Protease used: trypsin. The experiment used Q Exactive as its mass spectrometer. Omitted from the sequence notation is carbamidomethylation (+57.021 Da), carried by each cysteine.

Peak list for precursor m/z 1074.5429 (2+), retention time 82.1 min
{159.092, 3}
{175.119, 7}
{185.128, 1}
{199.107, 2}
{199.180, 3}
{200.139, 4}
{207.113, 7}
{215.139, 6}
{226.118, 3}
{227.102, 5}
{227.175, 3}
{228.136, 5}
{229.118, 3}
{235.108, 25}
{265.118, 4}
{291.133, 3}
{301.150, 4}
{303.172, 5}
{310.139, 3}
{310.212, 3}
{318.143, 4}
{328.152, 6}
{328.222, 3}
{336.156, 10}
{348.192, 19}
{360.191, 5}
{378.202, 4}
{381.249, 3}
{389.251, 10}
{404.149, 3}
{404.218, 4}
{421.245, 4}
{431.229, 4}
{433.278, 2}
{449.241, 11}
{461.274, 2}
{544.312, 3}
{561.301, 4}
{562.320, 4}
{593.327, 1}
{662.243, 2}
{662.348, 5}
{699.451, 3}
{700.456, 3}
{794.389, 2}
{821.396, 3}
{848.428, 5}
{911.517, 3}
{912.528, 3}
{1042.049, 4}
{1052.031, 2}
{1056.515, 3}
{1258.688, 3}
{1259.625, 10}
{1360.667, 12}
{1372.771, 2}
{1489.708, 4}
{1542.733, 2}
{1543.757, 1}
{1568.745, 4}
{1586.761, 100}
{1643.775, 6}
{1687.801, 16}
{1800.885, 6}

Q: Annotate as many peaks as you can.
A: y1 at 175.12, y3 at 389.25, y5 at 561.30, y6 at 662.35, y7 at 848.43, y10 at 1259.63, y11 at 1360.67, y12 at 1489.71, y13 at 1586.76, y14 at 1687.80, y15 at 1800.89, b2 at 235.11, b3 at 348.19, b4 at 461.27, b5 at 562.32, y9-NH3 at 1056.52, y13-H2O at 1568.75, b5-H2O at 544.31, a2 at 207.11, a4 at 433.28, internal-AI at 185.13, internal-TP at 199.11, internal-IL-CO at 199.18, internal-LT at 215.14, internal-PQ at 226.12, internal-PE at 227.10, internal-IL at 227.18, internal-DI at 229.12, internal-TPE-H2O at 310.14, internal-ILT-H2O at 310.21, internal-TPE at 328.15, internal-ILT at 328.22, imm. W at 159.09

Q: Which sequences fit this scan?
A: YAILTPETWPQWTGDITR
Match probability: 0.99

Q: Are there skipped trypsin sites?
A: Zero missed sites.

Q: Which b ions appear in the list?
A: b2, b3, b4 and b5.